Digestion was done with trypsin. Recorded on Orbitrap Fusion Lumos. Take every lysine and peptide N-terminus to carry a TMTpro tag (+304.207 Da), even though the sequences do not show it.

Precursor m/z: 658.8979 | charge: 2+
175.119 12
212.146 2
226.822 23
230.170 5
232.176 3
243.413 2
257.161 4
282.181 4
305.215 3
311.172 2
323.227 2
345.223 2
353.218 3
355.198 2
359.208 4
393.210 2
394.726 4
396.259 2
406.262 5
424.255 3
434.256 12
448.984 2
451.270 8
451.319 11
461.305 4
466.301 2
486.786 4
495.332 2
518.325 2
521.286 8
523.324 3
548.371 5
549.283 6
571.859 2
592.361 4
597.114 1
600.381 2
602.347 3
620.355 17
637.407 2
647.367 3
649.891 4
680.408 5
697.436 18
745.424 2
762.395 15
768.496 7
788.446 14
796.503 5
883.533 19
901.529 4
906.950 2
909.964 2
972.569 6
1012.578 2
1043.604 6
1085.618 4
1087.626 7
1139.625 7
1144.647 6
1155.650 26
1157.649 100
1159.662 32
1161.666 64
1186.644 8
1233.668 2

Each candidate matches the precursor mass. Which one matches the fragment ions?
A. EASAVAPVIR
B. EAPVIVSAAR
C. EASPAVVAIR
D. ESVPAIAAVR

ESVPAIAAVR, choice D. Series b and y, matched ions: 3 for A, 4 for B, 3 for C and 13 for D.

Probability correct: 99%
Fragment ions: 175.119 [y1], 257.161 [y2-NH3], 282.181 [internal-PAI], 305.215 [whole tag], 345.223 [y3], 353.218 [internal-PAIA], 355.198 [internal-SVPA], 406.262 [a1], 424.255 [internal-PAIAA], 434.256 [b1], 521.286 [b2], 523.324 [internal-PAIAAV], 592.361 [a3], 600.381 [y6], 602.347 [b3-H2O], 620.355 [b3], 649.891 [precursor-H2O^2], 680.408 [y7-NH3], 697.436 [y7], 788.446 [b5], 796.503 [y8], 883.533 [y9], 901.529 [b6], 972.569 [b7], 1043.604 [b8]